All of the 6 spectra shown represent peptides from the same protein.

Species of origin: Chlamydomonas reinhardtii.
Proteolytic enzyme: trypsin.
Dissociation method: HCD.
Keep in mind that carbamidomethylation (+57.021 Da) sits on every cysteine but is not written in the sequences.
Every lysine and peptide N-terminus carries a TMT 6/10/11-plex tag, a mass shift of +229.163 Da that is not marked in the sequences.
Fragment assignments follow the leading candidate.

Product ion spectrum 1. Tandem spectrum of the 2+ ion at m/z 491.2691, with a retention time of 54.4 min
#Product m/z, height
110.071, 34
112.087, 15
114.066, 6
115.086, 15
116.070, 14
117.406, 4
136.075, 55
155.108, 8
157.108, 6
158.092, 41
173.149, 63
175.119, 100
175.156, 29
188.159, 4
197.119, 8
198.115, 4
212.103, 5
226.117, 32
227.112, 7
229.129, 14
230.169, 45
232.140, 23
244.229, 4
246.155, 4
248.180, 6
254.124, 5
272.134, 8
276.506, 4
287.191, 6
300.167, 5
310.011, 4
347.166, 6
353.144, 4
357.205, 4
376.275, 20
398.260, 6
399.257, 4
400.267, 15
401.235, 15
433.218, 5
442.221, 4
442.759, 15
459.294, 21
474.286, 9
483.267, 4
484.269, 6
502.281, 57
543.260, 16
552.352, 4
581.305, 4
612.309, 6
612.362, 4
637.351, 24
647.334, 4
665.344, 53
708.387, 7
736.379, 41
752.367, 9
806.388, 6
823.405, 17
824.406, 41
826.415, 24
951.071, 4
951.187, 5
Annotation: 175.12 is y1 +R, 246.16 is y2 +A, 581.31 is y5 +TYA, 287.19 is b1 +G, 401.24 is b2 +N, 502.28 is b3 +T, 665.34 is b4 +Y, 736.38 is b5 +A, 157.11 is y1-H2O, 158.09 is y1-NH3, 229.13 is y2-NH3, 300.17 is y3-NH3, 484.27 is b3-H2O, 647.33 is b4-H2O, 474.29 is a3, 637.35 is a4, 708.39 is a5, 112.09 is imm R-NH3, 136.08 is imm Y, 230.17 is whole tag
Proposed peptides:
* GNTYAAR, high

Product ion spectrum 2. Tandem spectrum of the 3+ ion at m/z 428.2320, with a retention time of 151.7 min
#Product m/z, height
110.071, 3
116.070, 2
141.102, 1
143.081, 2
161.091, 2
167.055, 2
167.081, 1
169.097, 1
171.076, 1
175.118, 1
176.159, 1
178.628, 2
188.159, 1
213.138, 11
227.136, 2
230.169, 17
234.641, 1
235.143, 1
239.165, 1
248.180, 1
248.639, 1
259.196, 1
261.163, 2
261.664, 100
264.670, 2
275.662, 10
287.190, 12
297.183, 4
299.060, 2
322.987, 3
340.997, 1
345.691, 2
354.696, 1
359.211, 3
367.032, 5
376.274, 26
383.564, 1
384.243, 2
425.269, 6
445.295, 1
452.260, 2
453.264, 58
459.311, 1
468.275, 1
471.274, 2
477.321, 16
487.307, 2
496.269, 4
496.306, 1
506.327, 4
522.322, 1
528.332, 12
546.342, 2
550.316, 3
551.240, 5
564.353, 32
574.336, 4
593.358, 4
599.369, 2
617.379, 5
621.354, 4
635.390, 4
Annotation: 376.27 is y1 +K, 477.32 is y2 +T, 239.17 is y2²⁺, 564.35 is y3 +S, 635.39 is y4 +A, 287.19 is b1 +G, 384.24 is b2 +P, 551.24 is b3 +S[Phospho], 459.31 is y2-H2O, 546.34 is y3-H2O, 617.38 is y4-H2O, 453.26 is b3-H3PO4, 550.32 is b4-H3PO4, 621.35 is b5-H3PO4, 259.20 is a1, 141.10 is int(PA-CO), 169.10 is int(PA), 230.17 is whole tag
Proposed peptides:
* GPS[Phospho]PASTK, high

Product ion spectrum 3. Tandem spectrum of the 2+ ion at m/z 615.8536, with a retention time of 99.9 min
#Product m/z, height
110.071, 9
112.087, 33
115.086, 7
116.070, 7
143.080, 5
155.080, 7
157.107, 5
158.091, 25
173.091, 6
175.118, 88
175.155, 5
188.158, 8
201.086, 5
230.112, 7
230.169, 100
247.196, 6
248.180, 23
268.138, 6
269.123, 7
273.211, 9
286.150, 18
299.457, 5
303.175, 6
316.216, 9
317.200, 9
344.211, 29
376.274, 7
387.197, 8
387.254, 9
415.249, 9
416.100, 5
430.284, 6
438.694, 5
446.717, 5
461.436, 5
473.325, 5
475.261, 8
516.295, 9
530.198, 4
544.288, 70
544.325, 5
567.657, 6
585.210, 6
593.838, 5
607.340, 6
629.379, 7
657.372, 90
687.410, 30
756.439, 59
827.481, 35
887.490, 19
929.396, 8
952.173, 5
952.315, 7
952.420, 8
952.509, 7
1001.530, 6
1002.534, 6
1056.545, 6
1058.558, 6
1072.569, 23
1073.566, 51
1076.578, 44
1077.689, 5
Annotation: 175.12 is y1 +R, 303.18 is y2 +Q, 475.26 is y4 +AT, 687.41 is y6 +LV, 887.49 is y8 +AE, 344.21 is b1 +N, 415.25 is b2 +A, 544.29 is b3 +E, 657.37 is b4 +L, 756.44 is b5 +V, 827.48 is b6 +A, 157.11 is y1-H2O, 158.09 is y1-NH3, 286.15 is y2-NH3, 387.20 is y3-NH3, 316.22 is a1, 387.25 is a2, 516.30 is a3, 629.38 is a4, 607.34 is p-NH3²⁺, 155.08 is int(AT-H2O), 173.09 is int(AT), 201.09 is int(AE), 230.11 is int(TQ), 112.09 is imm R-NH3, 230.17 is whole tag
Proposed peptides:
* NAELVATQR, high

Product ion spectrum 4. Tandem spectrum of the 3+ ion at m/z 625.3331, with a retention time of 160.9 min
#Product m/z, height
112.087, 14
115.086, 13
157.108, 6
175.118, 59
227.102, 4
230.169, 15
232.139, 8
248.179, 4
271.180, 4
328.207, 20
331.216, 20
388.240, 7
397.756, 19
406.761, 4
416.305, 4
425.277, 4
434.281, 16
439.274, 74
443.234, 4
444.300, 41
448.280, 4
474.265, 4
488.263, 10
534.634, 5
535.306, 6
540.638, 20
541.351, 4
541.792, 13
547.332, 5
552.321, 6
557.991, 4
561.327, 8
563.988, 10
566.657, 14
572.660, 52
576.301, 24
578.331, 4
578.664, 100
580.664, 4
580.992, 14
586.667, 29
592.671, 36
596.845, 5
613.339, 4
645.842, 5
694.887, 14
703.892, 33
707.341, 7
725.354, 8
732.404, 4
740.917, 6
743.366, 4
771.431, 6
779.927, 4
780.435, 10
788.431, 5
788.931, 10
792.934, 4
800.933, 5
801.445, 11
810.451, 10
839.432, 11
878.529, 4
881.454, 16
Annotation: 175.12 is y1 +R, 388.24 is y3 +GR, 331.22 is b1 +T, 444.30 is b2 +L, 541.35 is b3 +P, 397.76 is b5²⁺ +PR, 488.26 is b6²⁺ +T[Phospho], 157.11 is y1-H2O, 881.45 is y8-H2O, 439.27 is b6-H3PO4²⁺, 552.32 is b8-H3PO4²⁺, 694.89 is b11-H3PO4²⁺, 801.45 is b13-H3PO4²⁺, 416.31 is a2, 592.67 is p-H3PO4³⁺, 112.09 is imm R-NH3, 230.17 is whole tag
Proposed peptides:
* TLPPRT[Phospho]PEAVDGRR, fairly high
* TLPPRT[Phospho]PEAVDRGR, very low
Two adjacent residues could be the other way round.

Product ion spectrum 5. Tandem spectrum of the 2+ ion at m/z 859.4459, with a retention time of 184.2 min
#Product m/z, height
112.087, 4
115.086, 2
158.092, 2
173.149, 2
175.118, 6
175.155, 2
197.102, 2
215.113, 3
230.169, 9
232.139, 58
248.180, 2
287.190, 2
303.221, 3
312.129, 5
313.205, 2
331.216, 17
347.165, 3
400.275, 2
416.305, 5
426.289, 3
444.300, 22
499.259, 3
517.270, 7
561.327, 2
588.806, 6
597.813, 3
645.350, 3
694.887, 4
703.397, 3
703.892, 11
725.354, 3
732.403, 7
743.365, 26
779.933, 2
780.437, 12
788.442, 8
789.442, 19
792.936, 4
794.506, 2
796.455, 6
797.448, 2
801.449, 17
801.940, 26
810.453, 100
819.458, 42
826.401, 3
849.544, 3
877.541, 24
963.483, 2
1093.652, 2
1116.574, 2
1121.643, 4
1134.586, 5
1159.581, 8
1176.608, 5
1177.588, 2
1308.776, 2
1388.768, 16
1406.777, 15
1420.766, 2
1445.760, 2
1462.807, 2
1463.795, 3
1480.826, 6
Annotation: 175.12 is y1 +R, 232.14 is y2 +G, 347.17 is y3 +D, 517.27 is y5 +AV, 743.37 is y7 +PE, 331.22 is b1 +T, 444.30 is b2 +L, 794.51 is b5 +PPR, 158.09 is y1-NH3, 215.11 is y2-NH3, 499.26 is y5-H2O, 725.35 is y7-H2O, 826.40 is y8-H3PO4, 1176.61 is y11-H3PO4, 588.81 is y11-H3PO4²⁺, 645.35 is y12-H3PO4²⁺, 426.29 is b2-H2O, 877.54 is b6-H3PO4, 1388.77 is b11-H3PO4, 694.89 is b11-H3PO4²⁺, 303.22 is a1, 416.31 is a2, 810.45 is p-H3PO4²⁺, 112.09 is imm R-NH3, 230.17 is whole tag
Proposed peptides:
* TLPPRT[Phospho]PEAVDGR, high

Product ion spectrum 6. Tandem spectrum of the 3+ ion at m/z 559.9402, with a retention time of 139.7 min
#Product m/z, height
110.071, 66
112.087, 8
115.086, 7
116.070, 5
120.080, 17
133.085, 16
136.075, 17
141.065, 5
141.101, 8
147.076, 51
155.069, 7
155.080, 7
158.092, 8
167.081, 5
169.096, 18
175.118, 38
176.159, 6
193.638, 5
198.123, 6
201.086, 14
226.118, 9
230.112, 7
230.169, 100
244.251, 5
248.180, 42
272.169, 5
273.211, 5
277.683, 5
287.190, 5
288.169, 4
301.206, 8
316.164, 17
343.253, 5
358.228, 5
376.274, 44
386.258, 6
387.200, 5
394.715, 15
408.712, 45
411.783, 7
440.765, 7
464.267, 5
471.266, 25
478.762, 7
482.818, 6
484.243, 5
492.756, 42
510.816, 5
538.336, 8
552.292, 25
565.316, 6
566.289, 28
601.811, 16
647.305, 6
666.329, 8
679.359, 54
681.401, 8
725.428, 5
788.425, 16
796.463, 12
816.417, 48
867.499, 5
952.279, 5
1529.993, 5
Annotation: 147.08 is y2 +GA, 301.21 is b1 +A, 464.27 is b2 +Y, 565.32 is b3 +T, 679.36 is b4 +N, 816.42 is b5 +H, 408.71 is b5²⁺, 492.76 is b7²⁺ +PA, 566.29 is b8²⁺ +F, 601.81 is b9²⁺ +A, 666.33 is b10²⁺ +E, 484.24 is b7-NH3²⁺, 273.21 is a1, 788.43 is a5, 141.10 is int(PA-CO), 169.10 is int(PA), 201.09 is int(AE), 316.16 is int(PAF), 387.20 is int(PAFA), 110.07 is imm H, 120.08 is imm F, 136.08 is imm Y, 230.17 is whole tag
Proposed peptides:
* AYTNHPAFAEAEGA, high

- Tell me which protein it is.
  Flagellar radial spoke protein 3 (RSP3, P12759).

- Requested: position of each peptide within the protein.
  GNTYAAR (50-56), GPSPASTK (69-76), TLPPRTPEAVDGR (82-94), TLPPRTPEAVDGRR (82-95), NAELVATQR (198-206), AYTNHPAFAEAEGA (503-516).

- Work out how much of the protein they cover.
  Residue count: 52 covered of 516 total (10%).